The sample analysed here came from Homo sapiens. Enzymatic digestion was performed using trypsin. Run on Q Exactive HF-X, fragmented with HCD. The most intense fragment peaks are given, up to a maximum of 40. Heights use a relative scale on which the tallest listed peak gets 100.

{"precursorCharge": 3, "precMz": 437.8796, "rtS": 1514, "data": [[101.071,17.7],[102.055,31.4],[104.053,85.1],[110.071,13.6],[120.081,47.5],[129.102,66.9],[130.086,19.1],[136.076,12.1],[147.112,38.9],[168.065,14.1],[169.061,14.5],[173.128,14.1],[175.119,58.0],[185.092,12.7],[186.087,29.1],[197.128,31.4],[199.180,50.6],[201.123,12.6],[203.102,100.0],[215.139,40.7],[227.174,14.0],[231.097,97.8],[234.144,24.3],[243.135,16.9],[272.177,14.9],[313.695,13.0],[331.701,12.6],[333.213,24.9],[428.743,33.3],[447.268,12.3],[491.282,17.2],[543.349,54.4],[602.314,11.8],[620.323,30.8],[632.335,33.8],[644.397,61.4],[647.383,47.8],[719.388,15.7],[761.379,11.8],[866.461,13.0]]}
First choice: MGQEFVESKEK
Match confidence: very high
Close rivals: none
Elemental formula: C56H90N14O20S
Precursor error: -0.5 ppm
Explained intensity: 31%
Bonds covered: 5 of 10
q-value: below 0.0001
Observed mass: 1310.617 Da
Residues whose order the peaks leave open: M1-E4, S8-E10
Assigned peaks: 104.05 = immonium M, 129.10 = y1-H2O, 120.08 = immonium F, 147.11 = y1, 102.06 = immonium E, 620.32 = y5, 130.09 = y1-NH3, 101.07 = immonium Q, 491.28 = y4, 719.39 = y6, 866.46 = y7, 602.31 = y5-H2O